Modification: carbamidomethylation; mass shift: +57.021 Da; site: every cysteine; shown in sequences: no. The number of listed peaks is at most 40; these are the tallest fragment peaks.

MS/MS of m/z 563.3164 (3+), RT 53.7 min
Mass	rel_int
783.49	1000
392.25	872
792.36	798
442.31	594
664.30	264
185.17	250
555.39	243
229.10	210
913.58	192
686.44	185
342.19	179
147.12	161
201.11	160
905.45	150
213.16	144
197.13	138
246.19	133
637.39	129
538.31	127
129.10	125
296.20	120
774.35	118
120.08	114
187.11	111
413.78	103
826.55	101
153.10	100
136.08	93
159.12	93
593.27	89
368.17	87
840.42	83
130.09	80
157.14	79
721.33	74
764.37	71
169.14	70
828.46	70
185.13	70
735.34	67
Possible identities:
* KDDYAAAGIPMLPVVK [0.99]
Elemental formula: C77H126N18O22S | Calculated monoisotopic mass: 1686.9015 Da | Backbone bonds with an ion: 10 of 15 | Precursor neutral mass: 1686.927 Da | Order taken from the database: K1-A5, P13-V14
Labelled peaks: [(783.49, "y7"), (392.25, "y7^2"), (792.36, "b8"), (442.31, "y4"), (664.30, "b6"), (555.39, "y5"), (229.10, "PM internal"), (686.44, "y6"), (342.19, "IPM internal"), (147.12, "y1"), (201.11, "PM-CO internal"), (905.45, "b9"), (197.13, "PV internal"), (246.19, "y2"), (637.39, "PMLPVV internal"), (538.31, "PMLPV internal"), (129.10, "y1-H2O"), (296.20, "PVV internal"), (774.35, "b8-H2O"), (136.08, "immonium Y"), (593.27, "b5"), (368.17, "b7^2"), (130.09, "y1-NH3"), (764.37, "a8"), (169.14, "PV-CO internal"), (735.34, "b7")]

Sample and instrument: The sample: material: bacterial cells; medium: meat simulation medium; time: exponential growth phase. Protein cleavage by trypsin. Tandem mass spectra were obtained on Q Exactive HF-X by means of HCD fragmentation.